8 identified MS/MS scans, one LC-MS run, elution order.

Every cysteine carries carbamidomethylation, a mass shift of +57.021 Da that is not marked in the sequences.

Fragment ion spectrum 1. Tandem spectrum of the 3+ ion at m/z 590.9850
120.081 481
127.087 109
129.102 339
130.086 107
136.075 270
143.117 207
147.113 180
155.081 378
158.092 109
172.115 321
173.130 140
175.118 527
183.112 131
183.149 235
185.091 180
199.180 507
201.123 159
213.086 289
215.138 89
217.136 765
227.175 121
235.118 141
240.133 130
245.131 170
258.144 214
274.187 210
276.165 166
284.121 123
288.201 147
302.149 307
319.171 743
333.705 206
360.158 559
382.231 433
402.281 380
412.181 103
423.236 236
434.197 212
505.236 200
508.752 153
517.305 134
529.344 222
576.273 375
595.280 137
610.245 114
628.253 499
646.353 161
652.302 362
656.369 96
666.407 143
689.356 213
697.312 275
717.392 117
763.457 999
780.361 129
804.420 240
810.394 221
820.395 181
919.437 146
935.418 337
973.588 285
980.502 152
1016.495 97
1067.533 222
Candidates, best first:
1) VAPGEQTDPIPHQLLR: very likely
Precursor mass error: -5.2 ppm
Explained intensity: 25%
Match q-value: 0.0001
Taxon: Mus musculus
Order not shown by the fragments: V1-D8, P9-I10, Q13-L14
Peak assignments:
120.081 481 ?
127.087 109 ?
129.102 339 ?
130.086 107 ?
136.075 270 ?
143.117 207 a2
147.113 180 ?
155.081 378 ?
158.092 109 y1-NH3
172.115 321 ?
173.130 140 ?
175.118 527 y1
183.112 131 ?
183.149 235 ?
185.091 180 ?
199.180 507 ?
201.123 159 ?
213.086 289 ?
215.138 89 ?
217.136 765 ?
227.175 121 ?
235.118 141 ?
240.133 130 ?
245.131 170 ?
258.144 214 ?
274.187 210 ?
276.165 166 ?
284.121 123 int(PGE)
288.201 147 y2
302.149 307 ?
319.171 743 ?
333.705 206 y5++
360.158 559 ?
382.231 433 y6++
402.281 380 ?
412.181 103 int(PGEQ)
423.236 236 ?
434.197 212 ?
505.236 200 ?
508.752 153 ?
517.305 134 ?
529.344 222 y4
576.273 375 ?
595.280 137 ?
610.245 114 ?
628.253 499 int(PGEQTD)
646.353 161 ?
652.302 362 ?
656.369 96 ?
666.407 143 y5
689.356 213 ?
697.312 275 ?
717.392 117 ?
763.457 999 y6
780.361 129 ?
804.420 240 ?
810.394 221 ?
820.395 181 ?
919.437 146 ?
935.418 337 ?
973.588 285 y8
980.502 152 ?
1016.495 97 ?
1067.533 222 ?

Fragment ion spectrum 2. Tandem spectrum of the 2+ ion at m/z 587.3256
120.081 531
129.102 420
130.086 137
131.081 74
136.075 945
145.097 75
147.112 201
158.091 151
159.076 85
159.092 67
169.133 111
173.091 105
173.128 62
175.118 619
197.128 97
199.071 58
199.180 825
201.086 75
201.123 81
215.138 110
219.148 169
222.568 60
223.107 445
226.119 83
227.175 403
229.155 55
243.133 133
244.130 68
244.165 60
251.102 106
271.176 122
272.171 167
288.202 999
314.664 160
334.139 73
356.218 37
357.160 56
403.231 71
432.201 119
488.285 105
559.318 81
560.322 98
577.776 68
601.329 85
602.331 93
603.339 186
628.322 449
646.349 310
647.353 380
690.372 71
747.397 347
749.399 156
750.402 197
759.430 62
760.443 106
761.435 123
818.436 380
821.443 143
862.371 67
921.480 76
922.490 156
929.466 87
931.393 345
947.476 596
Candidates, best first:
1) LLEAGSSLDIR: near certain
Precursor mass error: -2.9 ppm
Explained intensity: 38%
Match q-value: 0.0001
Taxon: Mus musculus
Order not shown by the fragments: S7-L8
Peak assignments:
120.081 531 ?
129.102 420 ?
130.086 137 ?
131.081 74 ?
136.075 945 ?
145.097 75 ?
147.112 201 ?
158.091 151 y1-NH3
159.076 85 ?
159.092 67 ?
169.133 111 ?
173.091 105 ?
173.128 62 ?
175.118 619 y1
197.128 97 ?
199.071 58 ?
199.180 825 a2
201.086 75 ?
201.123 81 ?
215.138 110 ?
219.148 169 ?
222.568 60 ?
223.107 445 ?
226.119 83 ?
227.175 403 b2
229.155 55 ?
243.133 133 ?
244.130 68 ?
244.165 60 ?
251.102 106 ?
271.176 122 y2-NH3
272.171 167 ?
288.202 999 y2
314.664 160 ?
334.139 73 ?
356.218 37 b3
357.160 56 ?
403.231 71 y3
432.201 119 ?
488.285 105 ?
559.318 81 ?
560.322 98 ?
577.776 68 ?
601.329 85 ?
602.331 93 ?
603.339 186 y5
628.322 449 ?
646.349 310 ?
647.353 380 ?
690.372 71 y6
747.397 347 y7
749.399 156 ?
750.402 197 ?
759.430 62 ?
760.443 106 ?
761.435 123 ?
818.436 380 y8
821.443 143 ?
862.371 67 ?
921.480 76 ?
922.490 156 ?
929.466 87 y9-H2O
931.393 345 ?
947.476 596 y9

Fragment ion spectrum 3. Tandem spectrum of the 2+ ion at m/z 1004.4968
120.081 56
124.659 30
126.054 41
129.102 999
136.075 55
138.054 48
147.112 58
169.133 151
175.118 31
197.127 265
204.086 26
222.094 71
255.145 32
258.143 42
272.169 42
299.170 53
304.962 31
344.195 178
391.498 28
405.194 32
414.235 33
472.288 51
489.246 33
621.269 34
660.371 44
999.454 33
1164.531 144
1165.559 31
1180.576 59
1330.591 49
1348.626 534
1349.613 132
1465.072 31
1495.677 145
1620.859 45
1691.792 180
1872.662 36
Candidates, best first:
1) STKPVFPSPTTMLTDEEK: very likely
Precursor mass error: -4.0 ppm
Explained intensity: 68%
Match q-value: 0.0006
Taxon: Mus musculus
Order not shown by the fragments: S1-K3, P7-S8, P9-L13, T14-D15
Peak assignments:
120.081 56 immonium F
124.659 30 ?
126.054 41 ?
129.102 999 y1-H2O
136.075 55 ?
138.054 48 ?
147.112 58 y1
169.133 151 ?
175.118 31 ?
197.127 265 ?
204.086 26 ?
222.094 71 ?
255.145 32 ?
258.143 42 y2-H2O
272.169 42 ?
299.170 53 b3-H2O
304.962 31 ?
344.195 178 int(PVF)
391.498 28 ?
405.194 32 y3
414.235 33 b4
472.288 51 int(KPVF)
489.246 33 ?
621.269 34 y5
660.371 44 b6
999.454 33 ?
1164.531 144 y10
1165.559 31 ?
1180.576 59 ?
1330.591 49 y12-H2O
1348.626 534 y12
1349.613 132 ?
1465.072 31 ?
1495.677 145 y13
1620.859 45 ?
1691.792 180 y15
1872.662 36 ?

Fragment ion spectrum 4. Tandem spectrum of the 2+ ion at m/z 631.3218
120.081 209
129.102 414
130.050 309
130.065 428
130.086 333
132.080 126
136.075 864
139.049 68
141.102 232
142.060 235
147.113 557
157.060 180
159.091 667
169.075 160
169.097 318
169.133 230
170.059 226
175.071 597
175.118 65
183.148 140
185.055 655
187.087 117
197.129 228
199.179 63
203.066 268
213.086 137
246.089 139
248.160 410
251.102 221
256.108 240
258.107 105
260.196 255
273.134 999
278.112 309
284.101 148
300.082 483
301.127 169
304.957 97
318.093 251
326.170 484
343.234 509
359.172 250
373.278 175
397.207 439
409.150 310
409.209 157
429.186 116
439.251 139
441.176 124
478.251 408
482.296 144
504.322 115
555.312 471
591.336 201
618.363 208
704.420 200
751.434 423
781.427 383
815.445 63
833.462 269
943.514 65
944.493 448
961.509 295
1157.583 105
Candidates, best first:
1) NWQELLTETK: near certain
Precursor mass error: -4.7 ppm
Explained intensity: 32%
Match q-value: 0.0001
Taxon: Mus musculus
Order not shown by the fragments: N1-W2, T7-E8
Peak assignments:
120.081 209 ?
129.102 414 y1-H2O
130.050 309 ?
130.065 428 ?
130.086 333 y1-NH3
132.080 126 ?
136.075 864 ?
139.049 68 ?
141.102 232 ?
142.060 235 ?
147.113 557 y1
157.060 180 ?
159.091 667 immonium W
169.075 160 ?
169.097 318 ?
169.133 230 ?
170.059 226 ?
175.071 597 ?
175.118 65 ?
183.148 140 ?
185.055 655 ?
187.087 117 ?
197.129 228 ?
199.179 63 ?
203.066 268 ?
213.086 137 ?
246.089 139 ?
248.160 410 y2
251.102 221 ?
256.108 240 ?
258.107 105 ?
260.196 255 ?
273.134 999 a2
278.112 309 ?
284.101 148 b2-NH3
300.082 483 ?
301.127 169 b2
304.957 97 ?
318.093 251 ?
326.170 484 ?
343.234 509 ?
359.172 250 ?
373.278 175 ?
397.207 439 ?
409.150 310 ?
409.209 157 ?
429.186 116 b3
439.251 139 ?
441.176 124 ?
478.251 408 y4
482.296 144 ?
504.322 115 ?
555.312 471 ?
591.336 201 y5
618.363 208 ?
704.420 200 y6
751.434 423 ?
781.427 383 ?
815.445 63 y7-H2O
833.462 269 y7
943.514 65 y8-H2O
944.493 448 y8-NH3
961.509 295 y8
1157.583 105 ?
Likely interfering peptide: DSDYYNMLLK (2+, m/z 631.29): b2 203.066, y2 260.196, b3 318.093, y3 373.278, y4 504.322, y5 618.363, y6 781.427

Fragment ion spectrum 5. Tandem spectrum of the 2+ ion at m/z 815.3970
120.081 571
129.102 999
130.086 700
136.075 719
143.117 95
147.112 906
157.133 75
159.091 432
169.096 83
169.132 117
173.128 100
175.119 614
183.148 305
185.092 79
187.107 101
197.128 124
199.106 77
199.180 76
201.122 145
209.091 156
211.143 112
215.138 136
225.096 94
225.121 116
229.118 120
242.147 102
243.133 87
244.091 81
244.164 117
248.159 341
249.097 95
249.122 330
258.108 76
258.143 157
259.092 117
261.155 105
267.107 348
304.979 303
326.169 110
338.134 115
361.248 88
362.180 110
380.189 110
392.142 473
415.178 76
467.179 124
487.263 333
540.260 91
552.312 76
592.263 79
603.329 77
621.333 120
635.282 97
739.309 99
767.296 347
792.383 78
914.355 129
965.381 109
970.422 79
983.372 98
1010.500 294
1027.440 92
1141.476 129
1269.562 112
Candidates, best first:
1) [-17.0265]-QPEEYHFLNQITK: near certain
Precursor mass error: -2.5 ppm
Explained intensity: 43%
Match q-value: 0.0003
Taxon: Mus musculus
Order not shown by the fragments: Q1-P2, Y5-H6
Peak assignments:
120.081 571 immonium F
129.102 999 y1-H2O
130.086 700 y1-NH3
136.075 719 immonium Y
143.117 95 ?
147.112 906 y1
157.133 75 ?
159.091 432 ?
169.096 83 ?
169.132 117 ?
173.128 100 ?
175.119 614 ?
183.148 305 ?
185.092 79 ?
187.107 101 ?
197.128 124 ?
199.106 77 ?
199.180 76 ?
201.122 145 ?
209.091 156 b2
211.143 112 ?
215.138 136 ?
225.096 94 ?
225.121 116 ?
229.118 120 ?
242.147 102 ?
243.133 87 ?
244.091 81 ?
244.164 117 ?
248.159 341 y2
249.097 95 ?
249.122 330 ?
258.108 76 ?
258.143 157 ?
259.092 117 ?
261.155 105 ?
267.107 348 ?
304.979 303 ?
326.169 110 ?
338.134 115 b3
361.248 88 y3
362.180 110 ?
380.189 110 ?
392.142 473 ?
415.178 76 ?
467.179 124 b4
487.263 333 ?
540.260 91 ?
552.312 76 ?
592.263 79 ?
603.329 77 ?
621.333 120 ?
635.282 97 b10++
739.309 99 ?
767.296 347 b6
792.383 78 ?
914.355 129 b7
965.381 109 ?
970.422 79 ?
983.372 98 ?
1010.500 294 ?
1027.440 92 b8
1141.476 129 b9
1269.562 112 b10

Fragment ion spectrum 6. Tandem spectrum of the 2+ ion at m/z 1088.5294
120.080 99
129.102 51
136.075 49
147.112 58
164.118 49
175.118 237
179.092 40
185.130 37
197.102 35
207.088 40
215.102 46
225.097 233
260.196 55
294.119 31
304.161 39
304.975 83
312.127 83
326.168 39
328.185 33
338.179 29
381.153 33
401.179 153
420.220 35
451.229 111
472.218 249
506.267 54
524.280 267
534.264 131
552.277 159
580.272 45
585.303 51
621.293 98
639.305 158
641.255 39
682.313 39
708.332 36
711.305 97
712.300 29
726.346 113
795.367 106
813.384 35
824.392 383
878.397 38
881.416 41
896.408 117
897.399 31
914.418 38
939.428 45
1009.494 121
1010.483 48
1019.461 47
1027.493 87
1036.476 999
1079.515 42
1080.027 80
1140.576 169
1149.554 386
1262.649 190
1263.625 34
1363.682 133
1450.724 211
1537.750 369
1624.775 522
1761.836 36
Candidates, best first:
1) VDLSHSSSTLLPDLMEFER: near certain
Precursor mass error: -3.5 ppm
Explained intensity: 83%
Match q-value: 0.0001
Taxon: Mus musculus
Order not shown by the fragments: V1-D2
Peak assignments:
120.080 99 immonium F
129.102 51 ?
136.075 49 ?
147.112 58 ?
164.118 49 ?
175.118 237 y1
179.092 40 ?
185.130 37 ?
197.102 35 int(SH-CO)
207.088 40 int(SH-H2O)
215.102 46 b2
225.097 233 int(SH)
260.196 55 ?
294.119 31 int(SHS-H2O)
304.161 39 y2
304.975 83 ?
312.127 83 int(SHS)
326.168 39 int(LPD)
328.185 33 b3
338.179 29 int(LSH)
381.153 33 ?
401.179 153 ?
420.220 35 ?
451.229 111 y3
472.218 249 ?
506.267 54 ?
524.280 267 a5
534.264 131 b5-H2O
552.277 159 b5
580.272 45 y4
585.303 51 ?
621.293 98 b6-H2O
639.305 158 b6
641.255 39 ?
682.313 39 ?
708.332 36 b7-H2O
711.305 97 y5
712.300 29 ?
726.346 113 b7
795.367 106 b8-H2O
813.384 35 b8
824.392 383 y6
878.397 38 ?
881.416 41 y15++
896.408 117 b9-H2O
897.399 31 ?
914.418 38 b9
939.428 45 y7
1009.494 121 b10-H2O
1010.483 48 ?
1019.461 47 y8-NH3
1027.493 87 b10
1036.476 999 y8
1079.515 42 p-H2O++
1080.027 80 p-NH3++
1140.576 169 b11
1149.554 386 y9
1262.649 190 y10
1263.625 34 ?
1363.682 133 y11
1450.724 211 y12
1537.750 369 y13
1624.775 522 y14
1761.836 36 y15

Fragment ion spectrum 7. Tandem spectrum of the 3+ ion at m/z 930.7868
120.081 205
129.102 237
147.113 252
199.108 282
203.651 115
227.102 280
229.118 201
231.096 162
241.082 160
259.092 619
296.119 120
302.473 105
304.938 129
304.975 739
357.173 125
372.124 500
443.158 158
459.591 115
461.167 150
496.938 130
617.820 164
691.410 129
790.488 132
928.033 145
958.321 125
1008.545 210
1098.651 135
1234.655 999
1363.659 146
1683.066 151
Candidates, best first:
1) EEMALGADPTALVEEPESMVNLAFVK: very likely
Precursor mass error: -4.2 ppm
Explained intensity: 70%
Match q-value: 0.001
Taxon: Mus musculus
Order not shown by the fragments: M3-A4, L5-E15, P16-E17, S18-M19, N21-V25
Peak assignments:
120.081 205 immonium F
129.102 237 y1-H2O
147.113 252 y1
199.108 282 int(PT)
203.651 115 ?
227.102 280 int(EP)
229.118 201 int(VE)
231.096 162 a2
241.082 160 b2-H2O
259.092 619 b2
296.119 120 ?
302.473 105 ?
304.938 129 ?
304.975 739 ?
357.173 125 int(LGAD)
372.124 500 b3-H2O
443.158 158 b4-H2O
459.591 115 ?
461.167 150 b4
496.938 130 ?
617.820 164 y11++
691.410 129 y6
790.488 132 y7
928.033 145 ?
958.321 125 ?
1008.545 210 y9
1098.651 135 ?
1234.655 999 y11
1363.659 146 ?
1683.066 151 ?

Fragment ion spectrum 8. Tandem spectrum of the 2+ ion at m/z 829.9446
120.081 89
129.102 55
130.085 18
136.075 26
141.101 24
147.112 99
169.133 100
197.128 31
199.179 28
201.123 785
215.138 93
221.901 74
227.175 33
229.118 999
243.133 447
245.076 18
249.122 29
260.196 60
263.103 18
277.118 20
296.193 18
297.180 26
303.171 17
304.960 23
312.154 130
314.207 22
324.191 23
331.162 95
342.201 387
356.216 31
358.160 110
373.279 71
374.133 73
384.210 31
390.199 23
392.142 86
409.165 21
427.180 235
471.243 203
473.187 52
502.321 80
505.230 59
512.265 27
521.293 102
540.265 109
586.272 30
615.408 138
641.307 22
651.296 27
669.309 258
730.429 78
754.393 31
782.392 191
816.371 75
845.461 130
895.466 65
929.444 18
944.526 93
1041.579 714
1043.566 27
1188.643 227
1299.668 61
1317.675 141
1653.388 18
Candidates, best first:
1) DLIEFPVDDLELLK: near certain
Precursor mass error: -4.1 ppm
Explained intensity: 85%
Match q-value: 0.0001
Taxon: Mus musculus
Order not shown by the fragments: D1-L2
Peak assignments:
120.081 89 immonium F
129.102 55 y1-H2O
130.085 18 y1-NH3
136.075 26 ?
141.101 24 ?
147.112 99 y1
169.133 100 int(PV-CO)
197.128 31 int(PV)
199.179 28 int(LI-CO)
201.123 785 a2
215.138 93 int(IE-CO)
221.901 74 ?
227.175 33 int(LI)
229.118 999 b2
243.133 447 int(IE)
245.076 18 ?
249.122 29 int(EF-CO)
260.196 60 y2
263.103 18 ?
277.118 20 int(EF)
296.193 18 ?
297.180 26 ?
303.171 17 ?
304.960 23 ?
312.154 130 int(PVD)
314.207 22 a3
324.191 23 b3-H2O
331.162 95 ?
342.201 387 b3
356.216 31 int(LIE)
358.160 110 int(DLE)
373.279 71 y3
374.133 73 ?
384.210 31 ?
390.199 23 int(IEF)
392.142 86 ?
409.165 21 ?
427.180 235 int(PVDD)
471.243 203 b4
473.187 52 int(DDLE)
502.321 80 y4
505.230 59 ?
512.265 27 ?
521.293 102 y9++
540.265 109 int(PVDDL)
586.272 30 ?
615.408 138 y5
641.307 22 ?
651.296 27 ?
669.309 258 int(PVDDLE)
730.429 78 y6
754.393 31 ?
782.392 191 ?
816.371 75 ?
845.461 130 y7
895.466 65 ?
929.444 18 ?
944.526 93 y8
1041.579 714 y9
1043.566 27 ?
1188.643 227 y10
1299.668 61 y11-H2O
1317.675 141 y11
1653.388 18 ?

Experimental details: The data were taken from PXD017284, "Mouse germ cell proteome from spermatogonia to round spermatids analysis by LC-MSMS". Sampled organism(s): Mus musculus. Sample conditions: material: male germ cells; fraction: fraction 2. The enzyme used for digestion was trypsin. How were the spectra acquired? On Q Exactive HF, using HCD.